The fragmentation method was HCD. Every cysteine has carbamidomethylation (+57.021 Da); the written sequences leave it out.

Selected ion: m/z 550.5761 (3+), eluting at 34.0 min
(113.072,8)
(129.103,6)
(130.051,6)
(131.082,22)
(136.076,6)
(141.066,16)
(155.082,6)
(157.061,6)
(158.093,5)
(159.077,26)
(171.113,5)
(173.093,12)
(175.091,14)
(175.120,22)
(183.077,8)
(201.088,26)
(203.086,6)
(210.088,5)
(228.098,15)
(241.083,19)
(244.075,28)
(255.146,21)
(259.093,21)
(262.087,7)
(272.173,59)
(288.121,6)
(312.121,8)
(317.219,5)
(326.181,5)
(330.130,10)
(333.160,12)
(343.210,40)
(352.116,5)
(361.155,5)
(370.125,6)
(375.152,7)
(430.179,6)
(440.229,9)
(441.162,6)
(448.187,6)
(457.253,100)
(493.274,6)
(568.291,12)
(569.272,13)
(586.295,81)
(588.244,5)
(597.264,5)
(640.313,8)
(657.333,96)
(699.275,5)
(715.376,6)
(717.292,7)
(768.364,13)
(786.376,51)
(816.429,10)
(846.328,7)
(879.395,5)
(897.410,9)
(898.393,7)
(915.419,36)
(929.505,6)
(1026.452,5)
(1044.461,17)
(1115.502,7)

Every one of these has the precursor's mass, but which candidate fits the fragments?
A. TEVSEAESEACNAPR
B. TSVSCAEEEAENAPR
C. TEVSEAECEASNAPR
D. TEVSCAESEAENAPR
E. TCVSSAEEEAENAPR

TCVSSAEEEAENAPR, candidate E. Matches among the b and y ions: 4 for A, 10 for B, 4 for C, 7 for D and 13 for E.

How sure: 99%
Fragment matches: internal-SA-28 (131.082), internal-SA-18 (141.066), y1-17 (158.093), internal-SA (159.077), internal-AE-28 (173.093), y1 (175.120), internal-AE-18 (183.077), internal-AE (201.088), internal-EE-18 (241.083), b2-18 (244.075), y2-17 (255.146), internal-EE (259.093), b2 (262.087), y2 (272.173), internal-SAE (288.121), internal-AEE-18 (312.121), y3-17 (326.181), internal-AEE (330.130), a3 (333.160), y3 (343.210), b3 (361.155), internal-SSAE (375.152), b4-18 (430.179), y4-17 (440.229), b4 (448.187), y4 (457.253), y5-18 (568.291), y5-17 (569.272), y5 (586.295), b6-18 (588.244), y6-17 (640.313), y6 (657.333), b7-18 (717.292), y7-18 (768.364), y7 (786.376), b8-18 (846.328), y8-18 (897.410), y8-17 (898.393), y8 (915.419), y9-18 (1026.452), y9 (1044.461), y10 (1115.502)